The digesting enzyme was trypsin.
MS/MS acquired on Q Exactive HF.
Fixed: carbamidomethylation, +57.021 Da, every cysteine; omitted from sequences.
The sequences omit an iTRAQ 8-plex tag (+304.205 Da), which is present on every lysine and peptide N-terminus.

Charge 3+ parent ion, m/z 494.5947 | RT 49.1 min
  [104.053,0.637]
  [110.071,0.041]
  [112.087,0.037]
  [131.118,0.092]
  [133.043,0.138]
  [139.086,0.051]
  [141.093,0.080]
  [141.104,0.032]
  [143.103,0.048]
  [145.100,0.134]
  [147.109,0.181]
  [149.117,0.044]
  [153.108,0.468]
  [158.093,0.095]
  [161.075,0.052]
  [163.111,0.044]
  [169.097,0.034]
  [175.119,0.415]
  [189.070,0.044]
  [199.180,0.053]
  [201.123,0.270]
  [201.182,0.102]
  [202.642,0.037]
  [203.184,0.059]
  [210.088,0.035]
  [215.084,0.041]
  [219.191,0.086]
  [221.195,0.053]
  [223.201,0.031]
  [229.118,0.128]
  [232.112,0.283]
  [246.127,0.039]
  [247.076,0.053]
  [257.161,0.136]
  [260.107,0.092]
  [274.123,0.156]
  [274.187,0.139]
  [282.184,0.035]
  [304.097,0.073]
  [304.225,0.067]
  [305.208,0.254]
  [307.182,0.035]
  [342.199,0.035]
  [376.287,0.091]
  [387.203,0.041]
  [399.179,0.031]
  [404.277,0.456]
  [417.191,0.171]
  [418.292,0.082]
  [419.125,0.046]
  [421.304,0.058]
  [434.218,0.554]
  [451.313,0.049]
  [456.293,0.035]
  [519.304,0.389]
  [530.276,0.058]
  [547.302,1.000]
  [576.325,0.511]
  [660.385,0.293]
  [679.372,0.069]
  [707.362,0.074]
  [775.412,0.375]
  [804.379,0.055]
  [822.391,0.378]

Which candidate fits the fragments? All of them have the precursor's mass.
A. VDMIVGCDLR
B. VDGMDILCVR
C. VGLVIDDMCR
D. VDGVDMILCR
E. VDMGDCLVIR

B (VDGMDILCVR).

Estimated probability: 0.99
Annotated peaks: 547.302 y(4), 104.053 imm(M), 434.218 y(3), 576.325 b(3), 404.277 b(1), 175.119 y(1), 519.304 b(2), 822.391 b(5), 775.412 y(6), 660.385 y(5), 232.112 CV-28 internal, 201.123 DI-28 internal, 417.191 y(3)-17, 274.123 LC internal, 274.187 y(2), 133.043 imm(C(cam)), 257.161 y(2)-17, 229.118 DI internal, 158.093 y(1)-17, 260.107 CV internal, 376.287 a(1), 707.362 b(4), 304.097 DGM internal, 679.372 a(4), 530.276 y(4)-17, 804.379 b(5)-18, 247.076 MD internal, 161.075 GM-28 internal, 419.125 DGMD internal, 189.070 GM internal, 387.203 ILC internal, 246.127 LC-28 internal, 112.087 imm(R-17), 342.199 DIL internal